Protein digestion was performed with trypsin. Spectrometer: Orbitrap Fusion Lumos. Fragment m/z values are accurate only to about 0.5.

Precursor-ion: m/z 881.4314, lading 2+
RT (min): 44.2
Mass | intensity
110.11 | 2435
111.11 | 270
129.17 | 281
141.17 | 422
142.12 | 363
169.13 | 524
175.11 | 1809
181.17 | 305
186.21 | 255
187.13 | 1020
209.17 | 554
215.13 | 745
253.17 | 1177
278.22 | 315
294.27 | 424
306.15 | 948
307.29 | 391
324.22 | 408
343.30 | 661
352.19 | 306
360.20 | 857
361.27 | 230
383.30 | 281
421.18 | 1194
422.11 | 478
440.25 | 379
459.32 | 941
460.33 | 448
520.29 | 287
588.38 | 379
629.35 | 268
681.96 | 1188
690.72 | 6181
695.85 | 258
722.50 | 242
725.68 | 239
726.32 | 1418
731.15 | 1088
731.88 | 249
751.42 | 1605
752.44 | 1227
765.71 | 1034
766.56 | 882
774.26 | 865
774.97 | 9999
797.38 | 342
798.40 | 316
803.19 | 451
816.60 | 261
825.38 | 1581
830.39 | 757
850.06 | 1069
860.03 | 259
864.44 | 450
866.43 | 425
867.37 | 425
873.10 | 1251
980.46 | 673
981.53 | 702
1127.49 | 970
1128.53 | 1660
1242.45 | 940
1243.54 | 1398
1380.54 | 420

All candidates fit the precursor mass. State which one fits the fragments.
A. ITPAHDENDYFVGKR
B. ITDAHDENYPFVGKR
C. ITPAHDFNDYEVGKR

Selected: C, ITPAHDFNDYEVGKR.

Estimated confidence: 99%
Labelled peaks:
110.11  immonium H
175.11  y1
187.13  a2
215.13  b2
294.27  b3-H2O
360.20  y3
361.27  y3 isotope
383.30  b4
459.32  y4
520.29  b5
588.38  y5
690.72  y11^2
726.32  y12^2
751.42  y6
774.26  y13^2
825.38  y14^2
866.43  y7
980.46  y8
1127.49  y9
1242.45  y10